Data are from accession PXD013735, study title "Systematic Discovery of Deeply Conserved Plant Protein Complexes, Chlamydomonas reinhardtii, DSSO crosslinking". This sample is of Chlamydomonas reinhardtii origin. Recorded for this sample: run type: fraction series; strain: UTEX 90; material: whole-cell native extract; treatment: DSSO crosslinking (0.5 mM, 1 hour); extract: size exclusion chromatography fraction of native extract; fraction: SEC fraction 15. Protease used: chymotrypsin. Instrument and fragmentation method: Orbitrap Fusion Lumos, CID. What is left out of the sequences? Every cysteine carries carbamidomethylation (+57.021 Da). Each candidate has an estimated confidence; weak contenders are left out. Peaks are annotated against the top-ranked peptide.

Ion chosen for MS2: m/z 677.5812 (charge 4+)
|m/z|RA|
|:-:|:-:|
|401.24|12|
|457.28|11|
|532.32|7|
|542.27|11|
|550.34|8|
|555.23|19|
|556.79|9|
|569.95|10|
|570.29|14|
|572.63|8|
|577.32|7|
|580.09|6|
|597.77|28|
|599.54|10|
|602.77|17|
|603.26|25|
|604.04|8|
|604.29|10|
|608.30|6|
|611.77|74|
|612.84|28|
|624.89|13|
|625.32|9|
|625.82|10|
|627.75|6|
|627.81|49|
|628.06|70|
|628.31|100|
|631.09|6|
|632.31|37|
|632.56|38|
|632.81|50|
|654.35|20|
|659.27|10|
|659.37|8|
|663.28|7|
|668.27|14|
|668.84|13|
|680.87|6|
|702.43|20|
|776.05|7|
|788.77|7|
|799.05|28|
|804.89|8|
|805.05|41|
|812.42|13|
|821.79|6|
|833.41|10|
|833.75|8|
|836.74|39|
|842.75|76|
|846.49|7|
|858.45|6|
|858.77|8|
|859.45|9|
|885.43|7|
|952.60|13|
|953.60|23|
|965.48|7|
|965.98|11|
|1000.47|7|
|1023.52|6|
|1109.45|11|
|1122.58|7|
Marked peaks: 569.95 = b16^3; 570.29 = b16^3 M+1; 608.30 = b17^3; 680.87 = b13^2; 776.05 = b21^3; 805.05 = b22^3; 842.75 = b23^3; 885.43 = y7; 1000.47 = y8
Sequences that fit: {"TRIHPDGSVVNLAEAM[+15.9949]DPKYDSLY": "90%"}
Modified residues: oxidation on M16
Molecular formula: C118H183N31O40S
Calculated mass: 2706.2959 Da
Explained intensity: 15%
Cleavages seen: 6 of 23
Protein match: Sulfatase N-terminal domain-containing protein (CHLRE_04g226050v5, A0A2K3DUM3)
Measured neutral mass: 2706.296 Da
Order taken from the database: T1-A13, E14-M16, P18-D21